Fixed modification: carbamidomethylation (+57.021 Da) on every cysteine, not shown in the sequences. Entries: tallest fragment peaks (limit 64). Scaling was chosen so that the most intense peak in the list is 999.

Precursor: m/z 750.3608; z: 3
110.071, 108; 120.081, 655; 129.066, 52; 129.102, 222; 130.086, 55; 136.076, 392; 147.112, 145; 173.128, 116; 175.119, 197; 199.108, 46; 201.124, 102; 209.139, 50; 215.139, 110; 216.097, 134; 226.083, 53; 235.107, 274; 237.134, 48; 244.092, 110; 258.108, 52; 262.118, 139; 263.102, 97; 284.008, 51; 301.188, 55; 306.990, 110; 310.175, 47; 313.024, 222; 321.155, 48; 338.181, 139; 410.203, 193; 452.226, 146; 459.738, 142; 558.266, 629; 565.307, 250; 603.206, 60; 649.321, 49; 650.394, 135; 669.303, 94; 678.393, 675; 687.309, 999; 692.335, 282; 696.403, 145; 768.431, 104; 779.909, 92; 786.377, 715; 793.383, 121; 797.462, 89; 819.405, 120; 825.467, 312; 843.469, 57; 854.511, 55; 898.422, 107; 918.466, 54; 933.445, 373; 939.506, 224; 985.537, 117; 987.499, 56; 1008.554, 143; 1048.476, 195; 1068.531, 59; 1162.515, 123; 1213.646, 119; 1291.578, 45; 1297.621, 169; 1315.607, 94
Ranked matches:
1. (carb)-LGEKLIFNENDFVEGYYR [0.90]
Modified residues: carbamylation on the N-terminus
Chemical formula: C103H149N25O32
Calculated mass: 2248.0800 Da
Precursor error: -8.7 ppm
Source protein: Chondroitin sulfate N-acetylgalactosaminyltransferase 2 (CSGALNACT2, Q8N6G5)
Protein's organism: Homo sapiens
Observed mass: 2248.061 Da
Assignments: imm F (120.081), a1 (129.102), imm Y (136.076), y1 (175.119), internal NE-CO (216.097), internal NE-H2O (226.083), internal DF-CO (235.107), internal NE (244.092), internal FN (262.118), internal DF (263.102), y2-NH3 (321.155), y2 (338.181), y4 (558.266), y5-H2O (669.303), y5 (687.309), y6 (786.377), y7 (933.445), y8 (1048.476), y9 (1162.515)

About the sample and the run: Sample: Homo sapiens. MS/MS fragmentation: HCD.